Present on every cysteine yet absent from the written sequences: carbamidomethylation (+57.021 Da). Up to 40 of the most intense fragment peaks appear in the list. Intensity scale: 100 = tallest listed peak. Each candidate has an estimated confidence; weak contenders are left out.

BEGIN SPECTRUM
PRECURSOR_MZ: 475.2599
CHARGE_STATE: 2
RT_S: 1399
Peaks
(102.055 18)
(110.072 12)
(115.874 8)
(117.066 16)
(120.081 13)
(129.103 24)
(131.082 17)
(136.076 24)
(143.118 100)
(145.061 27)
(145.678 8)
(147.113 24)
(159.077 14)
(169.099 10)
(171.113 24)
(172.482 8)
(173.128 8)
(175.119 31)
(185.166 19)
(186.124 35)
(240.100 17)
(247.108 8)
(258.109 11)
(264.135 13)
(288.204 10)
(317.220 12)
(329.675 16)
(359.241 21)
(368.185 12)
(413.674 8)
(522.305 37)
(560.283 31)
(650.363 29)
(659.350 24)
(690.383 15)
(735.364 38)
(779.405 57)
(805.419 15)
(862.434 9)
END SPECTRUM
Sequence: GIEQYAIR
Confidence: 99%
PTMs: none
Theoretical neutral mass: 948.5029 Da
Precursor error: +2.5 ppm
Intensity explained: 46%
Bond coverage: 6 of 7
Neutral mass: 948.505 Da
Order taken from the database: G1-I2
Interpreted peaks: y1 = 175.119 | y2 = 288.204 | y3 = 359.241 | y4 = 522.305 | y5 = 650.363 | y6 = 779.405 | b2 = 171.113 | a2 = 143.118 | internal EQ-H2O = 240.100 | internal EQ = 258.109 | immonium E = 102.055 | immonium Y = 136.076

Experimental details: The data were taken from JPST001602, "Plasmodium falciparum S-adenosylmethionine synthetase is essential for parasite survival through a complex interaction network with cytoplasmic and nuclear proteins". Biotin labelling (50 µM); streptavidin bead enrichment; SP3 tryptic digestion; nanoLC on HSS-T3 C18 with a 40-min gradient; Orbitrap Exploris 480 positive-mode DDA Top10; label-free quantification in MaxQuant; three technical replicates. Experimental condition: organism: Plasmodium falciparum; strain: NF54; extract: streptavidin pull-down of biotinylated proteins; method: nanoLC-MS/MS Orbitrap Exploris 480 DDA positive mode. Protease: trypsin. Frag. method: HCD.